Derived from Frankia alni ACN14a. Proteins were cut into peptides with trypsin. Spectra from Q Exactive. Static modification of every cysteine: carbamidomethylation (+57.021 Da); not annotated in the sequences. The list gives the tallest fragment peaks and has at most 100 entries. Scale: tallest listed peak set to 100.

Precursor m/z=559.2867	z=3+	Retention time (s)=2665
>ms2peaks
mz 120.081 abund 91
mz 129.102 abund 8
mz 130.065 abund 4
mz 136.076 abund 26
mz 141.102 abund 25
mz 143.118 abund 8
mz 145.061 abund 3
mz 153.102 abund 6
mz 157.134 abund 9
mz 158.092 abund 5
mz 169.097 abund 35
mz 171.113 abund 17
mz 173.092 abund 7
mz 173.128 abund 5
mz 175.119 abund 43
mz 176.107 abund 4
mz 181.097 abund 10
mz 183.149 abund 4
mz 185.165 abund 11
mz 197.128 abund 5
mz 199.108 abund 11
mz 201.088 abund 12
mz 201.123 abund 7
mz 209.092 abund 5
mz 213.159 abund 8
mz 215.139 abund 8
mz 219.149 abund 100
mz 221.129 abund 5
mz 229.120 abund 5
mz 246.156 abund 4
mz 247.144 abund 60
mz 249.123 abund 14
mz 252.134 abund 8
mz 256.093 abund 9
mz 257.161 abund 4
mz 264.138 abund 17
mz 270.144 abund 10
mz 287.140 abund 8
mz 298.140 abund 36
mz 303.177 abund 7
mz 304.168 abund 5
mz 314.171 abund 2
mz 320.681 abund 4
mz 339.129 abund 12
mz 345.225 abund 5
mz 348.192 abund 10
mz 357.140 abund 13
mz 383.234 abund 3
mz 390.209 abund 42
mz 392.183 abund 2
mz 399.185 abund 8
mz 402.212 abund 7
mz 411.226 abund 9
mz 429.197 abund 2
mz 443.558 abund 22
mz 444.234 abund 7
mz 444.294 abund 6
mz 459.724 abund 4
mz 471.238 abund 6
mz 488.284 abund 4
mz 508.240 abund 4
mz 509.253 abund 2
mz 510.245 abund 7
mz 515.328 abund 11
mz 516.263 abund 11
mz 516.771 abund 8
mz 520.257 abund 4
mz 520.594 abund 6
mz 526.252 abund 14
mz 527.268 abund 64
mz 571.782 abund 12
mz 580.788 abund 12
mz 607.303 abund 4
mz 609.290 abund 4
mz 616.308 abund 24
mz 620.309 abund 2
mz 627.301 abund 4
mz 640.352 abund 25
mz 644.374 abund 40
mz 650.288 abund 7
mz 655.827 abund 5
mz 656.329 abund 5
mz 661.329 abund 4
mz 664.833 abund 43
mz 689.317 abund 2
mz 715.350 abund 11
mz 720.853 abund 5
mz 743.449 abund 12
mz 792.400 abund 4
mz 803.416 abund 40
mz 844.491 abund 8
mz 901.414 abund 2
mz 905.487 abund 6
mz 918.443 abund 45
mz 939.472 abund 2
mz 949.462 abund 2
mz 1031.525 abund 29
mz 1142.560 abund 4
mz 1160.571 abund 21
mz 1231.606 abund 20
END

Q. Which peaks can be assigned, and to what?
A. [(219.15, "a2"), (120.08, "immonium F"), (527.27, "y4"), (247.14, "b2"), (918.44, "y7"), (664.83, "y11++"), (175.12, "y1"), (390.21, "y3"), (803.42, "y6"), (298.14, "int. PAE"), (169.10, "int. PA"), (1031.53, "y8"), (136.08, "immonium Y"), (640.35, "y5"), (141.10, "int. PA-CO"), (616.31, "y10++"), (443.56, "y11+++"), (1160.57, "y9"), (1231.61, "y10"), (264.14, "y4++"), (171.11, "int. TP-CO"), (249.12, "int. FT"), (526.25, "int. PAELD"), (571.78, "y9-H2O++"), (580.79, "y9++"), (201.09, "int. AE"), (516.26, "y8++"), (199.11, "int. TP"), (715.35, "y12++"), (181.10, "int. TP-H2O"), (270.14, "int. TPA"), (348.19, "b3"), (411.23, "int. PAEL"), (399.19, "int. TPAE"), (252.13, "int. TPA-H2O"), (303.18, "y2"), (201.12, "int. LD-CO"), (402.21, "y6++"), (510.25, "y4-NH3"), (173.09, "int. AE-CO"), (656.33, "y11-H2O++ 13C"), (221.13, "int. FT-CO"), (158.09, "y1-NH3"), (655.83, "y11-H2O++"), (229.12, "int. LD"), (607.30, "y10-H2O++"), (1142.56, "y9-H2O"), (320.68, "y5++"), (459.72, "y7++"), (314.17, "int. AEL"), (392.18, "int. LDY"), (689.32, "int. PAELDY"), (509.25, "y4-H2O"), (429.20, "int. AELD"), (901.41, "y7-NH3")]

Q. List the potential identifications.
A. VFTPAELDYLHSQR, 0.99